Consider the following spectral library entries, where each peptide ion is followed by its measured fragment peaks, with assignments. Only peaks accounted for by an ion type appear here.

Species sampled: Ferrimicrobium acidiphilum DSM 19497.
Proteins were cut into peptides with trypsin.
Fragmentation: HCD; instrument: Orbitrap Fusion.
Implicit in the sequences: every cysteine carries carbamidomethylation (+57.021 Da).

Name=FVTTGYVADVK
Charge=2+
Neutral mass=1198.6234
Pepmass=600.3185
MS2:
953.493 <100> = y9
219.149 <54> = a2
751.397 <27> = y7
247.144 <25> = b2
852.447 <25> = y8
120.080 <19> = immonium F
591.311 <10> = parent-H2O(2+)
1052.560 <7> = y10
246.181 <6> = y2
531.312 <6> = y5
432.244 <6> = y4
694.376 <5> = y6
348.192 <4> = b3
361.207 <4> = y3
935.474 <4> = y9-H2O
203.103 <3> = internal TT
517.780 <3> = y10-H2O(2+)
468.243 <3> = y9-H2O(2+)
147.111 <2> = y1
Match probability: 99%

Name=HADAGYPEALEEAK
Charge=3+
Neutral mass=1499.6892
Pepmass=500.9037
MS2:
615.255 <100> = b6
443.731 <90> = y8(2+)
452.190 <64> = b5
136.076 <63> = immonium Y
660.359 <57> = y6
886.455 <44> = y8
789.401 <35> = y7
587.258 <34> = a6
589.321 <22> = y5
227.103 <18> = internal PE
218.150 <10> = y2
199.107 <10> = internal PE-CO
476.239 <9> = y4
771.388 <9> = y7-H2O
209.104 <8> = b2
298.141 <7> = internal PEA
841.344 <7> = b8
434.728 <7> = y8-H2O(2+)
Match probability: 99%